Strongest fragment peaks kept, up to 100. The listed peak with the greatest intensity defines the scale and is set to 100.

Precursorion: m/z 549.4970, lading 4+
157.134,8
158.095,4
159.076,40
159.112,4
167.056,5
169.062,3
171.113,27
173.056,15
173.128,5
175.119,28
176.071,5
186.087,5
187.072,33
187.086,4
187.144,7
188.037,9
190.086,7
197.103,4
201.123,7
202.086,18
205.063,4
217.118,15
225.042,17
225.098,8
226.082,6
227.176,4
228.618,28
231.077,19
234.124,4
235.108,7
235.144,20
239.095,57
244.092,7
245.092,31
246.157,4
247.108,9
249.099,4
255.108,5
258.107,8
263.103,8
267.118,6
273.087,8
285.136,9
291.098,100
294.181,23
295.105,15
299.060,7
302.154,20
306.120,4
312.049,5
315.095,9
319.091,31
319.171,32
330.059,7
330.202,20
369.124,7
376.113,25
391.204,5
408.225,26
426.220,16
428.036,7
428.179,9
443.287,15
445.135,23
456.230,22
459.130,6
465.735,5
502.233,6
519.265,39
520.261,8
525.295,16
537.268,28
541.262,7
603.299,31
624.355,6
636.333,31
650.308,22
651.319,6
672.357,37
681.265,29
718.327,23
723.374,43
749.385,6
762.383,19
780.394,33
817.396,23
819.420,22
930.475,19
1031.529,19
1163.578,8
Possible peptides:
* GDAGM(+15.99)FDVSHMTIVDFHGSR (prob. 70%)
* GDAGMFDVSHM(+15.99)TIVDFHGSR (prob. 25%)
These differ only in where the modification sits.
Precursor neutral mass: 2193.959 Da
Fragment matches (first sequence):
158.095,y1-NH3
173.056,b2
175.119,y1
226.082,b3-H2O
228.618,y4++
244.092,b3
302.154,y5++
319.171,y3
456.230,y4
465.735,y8++
603.299,y5
650.308,y11++
718.327,y6
817.396,y7
930.475,y8
1031.529,y9

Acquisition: The sample under study is from Klebsiella pneumoniae. Conditions of this sample: extract: phosphopeptide enrichment. Cleaved with trypsin. Source instrument: TripleTOF 5600.